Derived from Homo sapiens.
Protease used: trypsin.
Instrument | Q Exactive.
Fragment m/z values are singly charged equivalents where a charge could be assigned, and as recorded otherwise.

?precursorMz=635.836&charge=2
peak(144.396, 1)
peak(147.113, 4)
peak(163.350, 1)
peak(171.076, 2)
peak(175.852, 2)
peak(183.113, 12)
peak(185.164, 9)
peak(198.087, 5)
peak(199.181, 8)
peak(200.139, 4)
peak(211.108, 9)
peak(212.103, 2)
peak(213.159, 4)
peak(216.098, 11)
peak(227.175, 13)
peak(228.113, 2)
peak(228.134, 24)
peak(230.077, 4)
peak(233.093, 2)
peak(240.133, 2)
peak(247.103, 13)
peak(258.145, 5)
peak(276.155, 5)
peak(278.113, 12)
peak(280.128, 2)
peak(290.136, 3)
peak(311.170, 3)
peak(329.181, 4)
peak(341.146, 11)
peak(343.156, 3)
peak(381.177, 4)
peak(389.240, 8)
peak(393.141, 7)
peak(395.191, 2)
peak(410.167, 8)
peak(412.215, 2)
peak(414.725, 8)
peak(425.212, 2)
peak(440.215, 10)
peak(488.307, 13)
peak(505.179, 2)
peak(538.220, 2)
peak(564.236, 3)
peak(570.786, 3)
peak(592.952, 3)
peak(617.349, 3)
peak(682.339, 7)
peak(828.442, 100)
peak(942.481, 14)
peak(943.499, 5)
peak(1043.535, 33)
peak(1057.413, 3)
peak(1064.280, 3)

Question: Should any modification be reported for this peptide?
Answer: No, none to report.

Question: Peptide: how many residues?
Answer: It contains 11 residues.

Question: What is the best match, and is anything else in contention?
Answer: LNTNPNEVLEK - 0.99

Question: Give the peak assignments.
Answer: y7 828.442, y9 1043.535, b2 228.134, y8 942.481, y4 488.307, int. NT 216.098, int. PNE 341.146, int. PNEV 440.215, int. VL-CO 185.164, b2-NH3 211.108, y3 389.240, y7++ 414.725, int. PNEVLE 682.339, int. NT-H2O 198.087, y2-H2O 258.145, y2 276.155, a2 200.139, y1 147.113, int. VL 213.159, b3 329.181, b3-H2O 311.170, y5 617.349, b4-H2O 425.212, int. NP 212.103